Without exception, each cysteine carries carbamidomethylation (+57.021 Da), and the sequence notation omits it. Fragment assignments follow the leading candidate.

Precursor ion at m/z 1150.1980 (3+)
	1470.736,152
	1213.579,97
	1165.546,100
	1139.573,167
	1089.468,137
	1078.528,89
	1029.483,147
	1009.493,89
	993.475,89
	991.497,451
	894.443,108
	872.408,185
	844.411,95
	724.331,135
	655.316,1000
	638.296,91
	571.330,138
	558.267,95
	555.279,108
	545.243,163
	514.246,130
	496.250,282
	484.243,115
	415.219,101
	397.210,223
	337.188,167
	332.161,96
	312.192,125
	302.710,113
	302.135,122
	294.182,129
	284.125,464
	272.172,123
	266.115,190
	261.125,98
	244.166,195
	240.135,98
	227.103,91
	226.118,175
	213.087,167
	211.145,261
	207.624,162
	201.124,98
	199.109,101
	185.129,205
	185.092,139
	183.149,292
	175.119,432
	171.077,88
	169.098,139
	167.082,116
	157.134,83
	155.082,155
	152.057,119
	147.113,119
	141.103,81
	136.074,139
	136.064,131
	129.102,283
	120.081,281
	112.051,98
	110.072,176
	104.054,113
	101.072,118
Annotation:
  175.119 y1 +R
  558.267 y5
  655.316 y6 +P
  1089.468 y10
  545.243 y10^2+
  185.129 b2 +IA
  872.408 b8
  1139.573 b11 +PGI
  1470.736 b14 +PYA
  638.296 y6-NH3
  724.331 y7-H3PO4
  894.443 y9-H3PO4
  991.497 y10-H3PO4
  496.250 y10-H3PO4^2+
  1078.528 y11-H3PO4
  1165.546 y12-H3PO4
  157.134 a2
  844.411 a8
  141.103 internal AP-CO
  155.082 internal PG
  167.082 internal SP-H2O
  169.098 internal AP
  183.149 internal IP-CO
  185.092 internal SP
  211.145 internal IP
  261.125 internal PY
  294.182 internal PLT-H2O
  312.192 internal PLT
  332.161 internal PYA
  104.054 immonium M
  110.072 immonium H
  120.081 immonium F
  136.074 immonium Y
Likeliest peptide: IAMANSFHPGIPYAPLTSDTTSSPGLS(+79.97)PPNGDR (confidence 90%)
PTMs: phosphorylation on S27; Monoisotopic mass: 3447.5806 Da; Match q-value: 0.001; Protein match: polynucleotide adenylyltransferase (NCU00538, Q7SDK6); Measured neutral mass: 3447.572 Da

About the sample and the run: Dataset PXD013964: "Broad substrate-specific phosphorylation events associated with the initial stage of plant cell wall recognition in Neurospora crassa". The sample analysed here came from Neurospora crassa. Recorded for this sample: strain: FGSC 2489; genotype: wild type; medium: Vogel's salts, pre-grown on 2% sucrose; treatment: D-xylose; dose: 2 mM; time: 2 minute; extract: IMAC phosphopeptide enrichment. Protein cleavage by trypsin. For these measurements the instrument was Q Exactive.